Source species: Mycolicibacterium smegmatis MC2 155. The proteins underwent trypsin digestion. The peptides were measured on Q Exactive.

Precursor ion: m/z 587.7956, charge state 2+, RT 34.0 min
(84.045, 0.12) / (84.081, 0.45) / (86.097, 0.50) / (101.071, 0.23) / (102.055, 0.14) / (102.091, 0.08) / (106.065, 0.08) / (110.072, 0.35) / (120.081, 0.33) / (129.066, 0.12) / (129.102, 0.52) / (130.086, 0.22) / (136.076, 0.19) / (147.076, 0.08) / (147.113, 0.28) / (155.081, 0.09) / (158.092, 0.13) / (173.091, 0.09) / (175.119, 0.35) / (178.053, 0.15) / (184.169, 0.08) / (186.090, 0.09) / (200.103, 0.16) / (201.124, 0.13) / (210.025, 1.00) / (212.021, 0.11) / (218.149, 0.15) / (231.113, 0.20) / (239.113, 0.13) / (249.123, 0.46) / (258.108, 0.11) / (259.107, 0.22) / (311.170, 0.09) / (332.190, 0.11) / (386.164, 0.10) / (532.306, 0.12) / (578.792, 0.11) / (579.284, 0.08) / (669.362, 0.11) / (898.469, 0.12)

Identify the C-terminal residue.
It is lysine (K).

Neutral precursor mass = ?
In daltons, 1173.577, from (m/z − 1.00728) × 2.

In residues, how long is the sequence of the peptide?
A total of 11 residues.

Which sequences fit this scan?
EFGATHTVNAK
Reliability: 99%

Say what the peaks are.
y1-18 at 129.10, a2 at 249.12, immonium K-17 at 84.08, immonium H at 110.07, immonium F at 120.08, y1 at 147.11, b2-18 at 259.11, y1-17 at 130.09, y2 at 218.15, a1 at 102.06, y2-17 at 201.12, immonium E-18 at 84.05, y9 at 898.47, y5 at 532.31, y3 at 332.19, precursor-18^2 at 578.79, y6 at 669.36, precursor-17^2 at 579.28

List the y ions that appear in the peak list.
y1, y2, y3, y5, y6 and y9.

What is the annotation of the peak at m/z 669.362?
Ion y6 is the peak at m/z 669.362: the last 6 residues (HTVNAK), charge 1+.

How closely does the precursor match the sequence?
Calc. m/z 587.7962, error -1.0 ppm.